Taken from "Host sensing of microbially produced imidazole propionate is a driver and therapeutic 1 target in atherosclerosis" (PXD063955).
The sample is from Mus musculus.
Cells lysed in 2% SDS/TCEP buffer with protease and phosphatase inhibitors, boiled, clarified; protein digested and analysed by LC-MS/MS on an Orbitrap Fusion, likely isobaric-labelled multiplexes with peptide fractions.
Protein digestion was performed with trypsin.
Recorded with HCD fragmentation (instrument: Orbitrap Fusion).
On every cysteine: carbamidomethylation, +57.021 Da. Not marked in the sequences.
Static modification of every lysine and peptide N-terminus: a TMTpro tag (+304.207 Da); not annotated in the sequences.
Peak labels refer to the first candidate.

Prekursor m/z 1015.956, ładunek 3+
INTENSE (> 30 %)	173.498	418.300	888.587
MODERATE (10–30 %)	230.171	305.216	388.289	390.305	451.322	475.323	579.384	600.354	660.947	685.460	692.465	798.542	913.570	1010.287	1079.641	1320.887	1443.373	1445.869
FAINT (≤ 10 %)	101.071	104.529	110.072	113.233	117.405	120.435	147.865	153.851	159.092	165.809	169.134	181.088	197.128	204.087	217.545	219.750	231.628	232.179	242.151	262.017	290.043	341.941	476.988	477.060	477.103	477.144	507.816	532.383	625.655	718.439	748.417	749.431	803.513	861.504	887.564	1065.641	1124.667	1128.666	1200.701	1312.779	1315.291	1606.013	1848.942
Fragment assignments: y1 = 451.32, y2 = 579.38, y3 = 692.47, y5 = 888.59, y6 = 1320.89, y6(2+) = 660.95, y9 = 1606.01, y9(2+) = 803.51, y15(2+) = 1124.67, b1 = 418.30, b2 = 475.32, b4 = 685.46, b5 = 798.54, b6 = 913.57, b8 = 1128.67, b10 = 1312.78, b15(2+) = 1079.64, a1 = 390.31, precursor-NH3(3+) = 1010.29, PV-CO internal = 169.13, PV internal = 197.13, LQ internal = 242.15, VK internal = 532.38, GEVK internal = 718.44, imm Q = 101.07, cleaved tag = 305.22
Call: IGPILDTNALQGEVKPVLQK
Est. probability: 0.99
Mods: only the fixed ones
Calculated monoisotopic mass: 3044.8419 Da
Bond coverage: 13 of 19
Measured neutral mass: 3044.846 Da